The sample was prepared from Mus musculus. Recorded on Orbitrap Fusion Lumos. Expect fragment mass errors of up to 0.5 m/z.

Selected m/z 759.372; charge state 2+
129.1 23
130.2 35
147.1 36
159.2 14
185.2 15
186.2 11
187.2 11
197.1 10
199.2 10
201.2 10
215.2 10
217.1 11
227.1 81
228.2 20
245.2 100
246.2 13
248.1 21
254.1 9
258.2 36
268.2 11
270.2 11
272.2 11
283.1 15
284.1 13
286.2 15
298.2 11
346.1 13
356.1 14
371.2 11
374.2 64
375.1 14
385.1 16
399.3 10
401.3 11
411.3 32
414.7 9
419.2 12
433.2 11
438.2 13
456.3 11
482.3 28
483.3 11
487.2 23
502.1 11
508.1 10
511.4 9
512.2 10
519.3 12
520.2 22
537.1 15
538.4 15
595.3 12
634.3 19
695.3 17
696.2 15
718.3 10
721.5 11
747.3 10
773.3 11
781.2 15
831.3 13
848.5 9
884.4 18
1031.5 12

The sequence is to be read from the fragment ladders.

A neutral mass of 1516.729 Da follows from the precursor at m/z 759.372 with charge 2+.

y series, C-terminal residue first, counted from water plus a proton (19.018):
y1 147.1: +128.1 = K/Q
y2 248.1: +101.0 = T
y3 411.3: +163.2 = Y
y4 482.3: +71.0 = A
y5 595.3: +113.0 = L/I
y(n) 884.4: +289.1 = possibly C + W
y(n) 1031.5: +147.1 = F
From the final y ion to the full peptide (MH+): 486.2 = an unresolved gap

For the b series, read from the N-terminus and start from a proton (1.007):
b1 130.2: +129.2 = perhaps E
b2 245.2: +115.0 = D
b3 374.2: +129.0 = E
b4 487.2: +113.0 = L/I
b5 634.3: +147.1 = F

Partial sequence: [129.2 Da]DELF[289.1 Da]LAYT(K/Q). L = Leu or Ile.

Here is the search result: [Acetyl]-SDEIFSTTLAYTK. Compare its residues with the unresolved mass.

129.2 = [Acetyl]-S (calculated 129.043)
289.1 = STT (calculated 289.127)
Its calculated mass is 1516.730 Da, and the precursor gives 1516.729.

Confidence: firm
Annotation:
* 245.2 = b2
* 227.1 = b2-18
* 374.2 = b3
* 147.1 = y1
* 130.2 = b1
* 411.3 = y3
* 482.3 = y4
* 487.2 = b4
* 129.1 = y1-18
* 248.1 = y2
* 634.3 = b5
* 884.4 = y8
* 356.1 = b3-18
* 375.1 = b3 isotope
* 346.1 = a3
* 1031.5 = y9
* 595.3 = y5
* 217.1 = a2
* 483.3 = y4 isotope
* 399.3 = y7^2